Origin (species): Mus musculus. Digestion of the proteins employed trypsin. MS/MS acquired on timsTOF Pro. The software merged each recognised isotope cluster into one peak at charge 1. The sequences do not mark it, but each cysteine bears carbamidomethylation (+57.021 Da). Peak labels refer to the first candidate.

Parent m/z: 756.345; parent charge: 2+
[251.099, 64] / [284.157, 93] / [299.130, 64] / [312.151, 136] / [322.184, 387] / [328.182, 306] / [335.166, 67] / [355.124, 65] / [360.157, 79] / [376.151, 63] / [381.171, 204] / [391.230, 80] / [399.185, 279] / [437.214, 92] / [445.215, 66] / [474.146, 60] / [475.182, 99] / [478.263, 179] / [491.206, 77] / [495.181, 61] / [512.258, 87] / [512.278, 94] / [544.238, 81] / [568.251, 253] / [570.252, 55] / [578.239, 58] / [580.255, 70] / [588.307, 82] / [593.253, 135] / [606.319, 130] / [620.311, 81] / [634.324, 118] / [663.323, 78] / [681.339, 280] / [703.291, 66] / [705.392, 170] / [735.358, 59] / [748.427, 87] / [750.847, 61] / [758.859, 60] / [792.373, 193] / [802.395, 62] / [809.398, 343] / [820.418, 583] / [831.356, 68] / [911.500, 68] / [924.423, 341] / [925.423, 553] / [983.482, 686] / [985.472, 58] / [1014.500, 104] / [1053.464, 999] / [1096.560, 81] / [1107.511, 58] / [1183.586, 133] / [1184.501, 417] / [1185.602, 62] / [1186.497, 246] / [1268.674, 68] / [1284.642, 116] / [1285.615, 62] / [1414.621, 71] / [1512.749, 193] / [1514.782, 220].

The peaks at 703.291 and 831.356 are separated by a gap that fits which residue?
For a gap of 128.065, the match is glutamine (Q), with residue mass 128.059.

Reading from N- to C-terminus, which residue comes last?
Arginine (R).

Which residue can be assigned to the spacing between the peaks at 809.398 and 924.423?
The interval measures 115.025 and matches asparagine (N) with deamidation, residue mass 115.027.

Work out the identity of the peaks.
322.18 y2, 437.21 y3, 568.25 y4, 681.34 y5, 809.40 y6, 924.42 y7, 1053.46 y8, 1184.50 y9, 328.18 b3, 703.29 b6, 831.36 b7, 663.32 y5-H2O, 792.37 y6-NH3, 570.25 b5-H2O, 360.16 internal-DIM

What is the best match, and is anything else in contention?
{"VDIMEN[Deamidated]QIMDFR": 0.99}

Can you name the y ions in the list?
y2, y3, y4, y5, y6, y7, y8 and y9.

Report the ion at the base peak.
The peak at m/z 1053.464 is assigned to y8, which represents the last 8 residues (ENQIMDFR), charge 1+.

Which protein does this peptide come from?
Glutathione S-transferase Mu 5 (Gstm5, P48774), residues 100 to 111.

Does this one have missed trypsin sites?
Missed sites: 0.